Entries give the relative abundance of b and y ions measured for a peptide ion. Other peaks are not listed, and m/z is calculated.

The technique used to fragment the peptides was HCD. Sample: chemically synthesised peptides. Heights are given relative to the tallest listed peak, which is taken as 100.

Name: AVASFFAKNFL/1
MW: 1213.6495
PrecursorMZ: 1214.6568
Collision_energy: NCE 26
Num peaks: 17
171.1128 2 b2
242.1499 4 b3
329.1819 7 b4
393.2133 3 y3
476.2504 14 b5
521.3082 68 y4
592.3453 48 y5
623.3188 38 b6
694.3559 44 b7
739.4138 31 y6
822.4509 38 b8
886.4822 11 y7
936.4938 92 b9
973.5142 14 y8
1044.5513 17 y9
1083.5621 100 b10
1143.6198 2 y10

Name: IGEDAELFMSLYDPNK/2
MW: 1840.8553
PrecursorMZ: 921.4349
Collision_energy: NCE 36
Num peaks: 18
147.1128 7 y1
171.1128 12 b2
261.1557 26 y2
300.1554 8 b3
358.2085 100 y3
415.1823 8 b4
473.2354 21 y4
486.2195 5 b5
615.2620 7 b6
636.2988 15 y5
749.3828 6 y6
836.4149 16 y7
967.4553 15 y8
1114.5238 17 y9
1227.6078 10 y10
1356.6504 3 y11
1427.6875 2 y12
1581.7141 1 b14

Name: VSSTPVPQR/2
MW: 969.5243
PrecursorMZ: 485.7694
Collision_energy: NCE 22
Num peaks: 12
175.1190 4 y1
187.1077 43 b2
298.6794 19 y5²⁺
349.2032 7 y6²⁺
375.1874 16 b4
400.2303 22 y3
436.2352 10 y8²⁺
571.3086 4 b6
596.3515 100 y5
697.3992 7 y6
784.4312 33 y7
871.4632 12 y8

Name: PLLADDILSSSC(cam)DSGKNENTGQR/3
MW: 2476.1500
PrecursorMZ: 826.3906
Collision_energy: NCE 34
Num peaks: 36
175.1190 16 y1
211.1441 100 b2
303.1775 3 y2
324.2282 28 b3
360.1990 11 y3
395.2653 7 b4
461.2467 11 y4
473.7387 2 y8²⁺
510.2922 8 b5
545.7654 5 y10²⁺
575.2896 19 y5
603.2789 1 y11²⁺
625.3192 15 b6
683.2943 4 y12²⁺
704.3322 12 y6
726.8102 8 y13²⁺
738.4033 6 b7
770.3262 10 y14²⁺
813.8423 20 y15²⁺
818.3751 28 y7
870.3843 17 y16²⁺
926.9263 10 y17²⁺
946.4701 7 y8
984.4398 5 y18²⁺
1003.4915 13 y9
1041.9532 4 y19²⁺
1077.4718 8 y20²⁺
1090.5236 23 y10
1134.0139 8 y21²⁺
1190.5559 3 y22²⁺
1205.5505 11 y11
1365.5812 9 y12
1452.6132 11 y13
1539.6453 11 y14
1626.6772 18 y15
1739.7614 5 y16

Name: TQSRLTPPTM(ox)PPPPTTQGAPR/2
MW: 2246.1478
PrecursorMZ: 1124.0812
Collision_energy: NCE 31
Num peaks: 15
175.1190 23 y1
230.1135 17 b2
272.1717 24 y2
400.2303 13 y4
473.2467 24 b4
559.8013 15 y11²⁺
586.3307 15 b5
687.3784 84 b6
780.8956 59 y15²⁺
924.4897 19 y9
982.5316 19 b9
1021.5425 19 y10
1118.5953 100 y11
1129.5670 30 b10
1560.7839 32 y15

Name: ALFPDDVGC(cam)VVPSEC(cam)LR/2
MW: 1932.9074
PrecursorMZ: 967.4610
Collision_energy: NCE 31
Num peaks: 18
175.1190 5 y1
185.1284 13 b2
332.1969 2 b3
448.2337 7 y3
577.2762 2 y4
664.3083 3 y5
758.3719 2 b7
761.3610 100 y6
801.8661 14 y14²⁺
860.4294 30 y7
875.4004 8 y15²⁺
959.4979 17 y8
1119.5286 14 y9
1176.5500 67 y10
1275.6184 17 y11
1390.6454 11 y12
1505.6722 8 y13
1602.7251 29 y14

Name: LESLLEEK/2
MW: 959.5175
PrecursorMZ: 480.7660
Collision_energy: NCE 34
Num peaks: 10
147.1128 17 y1
243.1339 52 b2
276.1554 26 y2
330.1660 12 b3
405.1980 20 y3
443.2500 11 b4
518.2820 31 y4
631.3661 11 y5
718.3981 100 y6
847.4407 40 y7

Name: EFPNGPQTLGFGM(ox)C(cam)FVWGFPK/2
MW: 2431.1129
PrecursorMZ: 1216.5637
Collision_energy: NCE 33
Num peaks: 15
147.1128 13 y1
244.1656 100 y2
277.1183 11 b2
391.2340 16 y3
448.2554 41 y4
634.3348 59 y5
733.4032 11 y6
880.4716 10 y7
944.4496 12 y16²⁺
1040.5022 10 y8
1078.5083 17 y19²⁺
1244.5591 20 y10
1448.6489 39 y12
1561.7330 5 y13
1662.7808 5 y14

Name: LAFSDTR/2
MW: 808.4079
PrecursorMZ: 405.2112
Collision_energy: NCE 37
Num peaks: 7
175.1190 17 y1
185.1284 10 b2
276.1666 100 y2
391.1936 4 y3
478.2256 14 y4
625.2940 19 y5
696.3311 13 y6

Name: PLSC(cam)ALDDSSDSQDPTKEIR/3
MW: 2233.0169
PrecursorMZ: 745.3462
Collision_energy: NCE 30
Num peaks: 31
175.1190 18 y1
211.1441 42 b2
288.2030 28 y2
298.1761 18 b3
372.2242 24 y6²⁺
417.2456 10 y3
429.7376 3 y7²⁺
458.2068 9 b4
529.2439 12 b5
537.2829 21 y9²⁺
594.7964 3 y10²⁺
638.3124 6 y11²⁺
642.3279 12 b6
681.8284 14 y12²⁺
739.3419 38 y13²⁺
743.4410 60 y6
757.3549 8 b7
796.8553 28 y14²⁺
853.3974 33 y15²⁺
858.4680 16 y7
872.3818 7 b8
888.9160 31 y16²⁺
968.9313 16 y17²⁺
986.5266 8 y8
1012.4473 100 y18²⁺
1068.9894 20 y19²⁺
1073.5586 10 y9
1161.4729 6 b11
1188.5854 4 y10
1491.5905 5 b14
1592.7035 5 y14

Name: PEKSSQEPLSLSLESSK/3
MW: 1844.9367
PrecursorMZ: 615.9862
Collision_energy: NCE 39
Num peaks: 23
147.1128 32 y1
227.1026 78 b2
234.1448 42 y2
321.1768 100 y3
355.1976 28 b3
393.6851 12 b7²⁺
442.2114 58 b8²⁺
450.2195 51 y4
498.7535 19 b9²⁺
530.7979 3 y10²⁺
542.2695 7 b10²⁺
563.3035 31 y5
642.3275 4 b12²⁺
650.3356 67 y6
657.3203 21 b6
746.3805 3 y14²⁺
763.4196 27 y7
786.3629 30 b7
810.4280 2 y15²⁺
850.4517 71 y8
963.5357 19 y9
996.4996 3 b9
1060.5885 19 y10

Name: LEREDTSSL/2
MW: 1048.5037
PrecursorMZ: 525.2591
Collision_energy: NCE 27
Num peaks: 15
132.1019 55 y1
219.1339 86 y2
243.1339 5 b2
306.1660 5 y3
372.6798 4 b6²⁺
399.2350 4 b3
416.1958 5 b7²⁺
459.7118 6 b8²⁺
528.2776 4 b4
643.3046 25 b5
744.3522 45 b6
807.3843 10 y7
831.3843 100 b7
918.4163 88 b8
936.4269 7 y8

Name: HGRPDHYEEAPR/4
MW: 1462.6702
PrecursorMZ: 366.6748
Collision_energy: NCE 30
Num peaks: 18
136.5895 4 y2²⁺
175.1190 20 y1
195.0876 4 b2
234.1140 8 b6³⁺
272.1717 46 y2
282.1379 48 b5²⁺
331.4826 11 b8³⁺
343.2088 30 y3
350.6673 100 b6²⁺
374.4968 6 b9³⁺
432.1990 19 b7²⁺
442.8777 4 y11³⁺
472.2514 44 y4
496.7203 18 b8²⁺
561.2416 6 b9²⁺
563.2685 43 b5
601.2940 15 y5
700.3274 12 b6

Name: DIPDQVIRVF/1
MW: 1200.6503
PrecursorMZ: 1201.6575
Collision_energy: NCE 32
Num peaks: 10
421.2558 6 y3
534.3398 5 y4
569.2566 3 b5
668.3250 9 b6
761.4669 96 y6
876.4938 4 y7
937.5101 22 b8
973.5466 15 y8
1036.5786 6 b9
1086.6306 100 y9